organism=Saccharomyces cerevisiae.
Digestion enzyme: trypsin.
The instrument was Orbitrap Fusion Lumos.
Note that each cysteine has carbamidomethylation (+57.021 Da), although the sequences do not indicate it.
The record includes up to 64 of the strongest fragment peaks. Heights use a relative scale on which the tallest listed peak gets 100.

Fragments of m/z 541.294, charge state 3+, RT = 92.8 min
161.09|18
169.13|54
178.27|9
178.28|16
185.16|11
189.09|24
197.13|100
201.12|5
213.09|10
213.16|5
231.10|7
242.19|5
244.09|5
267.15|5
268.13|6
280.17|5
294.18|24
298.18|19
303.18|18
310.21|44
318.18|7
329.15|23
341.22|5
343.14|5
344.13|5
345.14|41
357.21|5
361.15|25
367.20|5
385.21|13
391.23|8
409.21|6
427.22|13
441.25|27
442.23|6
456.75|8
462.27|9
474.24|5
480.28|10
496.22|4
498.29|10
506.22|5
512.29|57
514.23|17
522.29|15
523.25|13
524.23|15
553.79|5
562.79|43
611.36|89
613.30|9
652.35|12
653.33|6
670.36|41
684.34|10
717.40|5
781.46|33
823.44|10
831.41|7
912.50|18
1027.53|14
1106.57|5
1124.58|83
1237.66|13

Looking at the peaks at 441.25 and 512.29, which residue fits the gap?
The separation is 71.04, consistent with alanine (A) at residue mass 71.04.

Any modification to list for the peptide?
Yes, namely acetylation on K9.

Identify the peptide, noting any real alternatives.
1) STPVIPDMK(+42.01)VAFFK (confidence 90%)

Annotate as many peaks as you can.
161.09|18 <a2>
169.13|54 <internal PV-CO>
178.27|9 <?>
178.28|16 <?>
185.16|11 <internal VI-CO>
189.09|24 <b2>
197.13|100 <internal PV>
201.12|5 <?>
213.09|10 <internal PD>
213.16|5 <internal VI>
231.10|7 <?>
242.19|5 <?>
244.09|5 <?>
267.15|5 <?>
268.13|6 <b3-H2O>
280.17|5 <internal TPV-H2O>
294.18|24 <y2>
298.18|19 <internal TPV>
303.18|18 <?>
310.21|44 <internal PVI>
318.18|7 <internal VAF>
329.15|23 <?>
341.22|5 <internal K(+42.01)VA>
343.14|5 <?>
344.13|5 <internal PDM>
345.14|41 <?>
357.21|5 <a4>
361.15|25 <?>
367.20|5 <b4-H2O>
385.21|13 <b4>
391.23|8 <y6²⁺>
409.21|6 <?>
427.22|13 <?>
441.25|27 <y3>
442.23|6 <?>
456.75|8 <y7²⁺>
462.27|9 <?>
474.24|5 <?>
480.28|10 <b5-H2O>
496.22|4 <?>
498.29|10 <b5>
506.22|5 <?>
512.29|57 <y4>
514.23|17 <internal PDMK(+42.01)>
522.29|15 <internal PVIPD>
523.25|13 <?>
524.23|15 <?>
553.79|5 <y9-H2O²⁺>
562.79|43 <y9²⁺>
611.36|89 <y5>
613.30|9 <internal PDMK(+42.01)V>
652.35|12 <?>
653.33|6 <internal PVIPDM>
670.36|41 <?>
684.34|10 <internal PDMK(+42.01)VA>
717.40|5 <y12²⁺>
781.46|33 <y6>
823.44|10 <?>
831.41|7 <?>
912.50|18 <y7>
1027.53|14 <y8>
1106.57|5 <y9-H2O>
1124.58|83 <y9>
1237.66|13 <y10>

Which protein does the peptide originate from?
DNA replication licensing factor MCM4 (MCM4, P30665), residues 335 to 348.

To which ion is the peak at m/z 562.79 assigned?
m/z 562.79 is identified as y9²⁺, representing the last 9 residues (PDMKVAFFK), charge 2+.

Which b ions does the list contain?
b2, b4 and b5.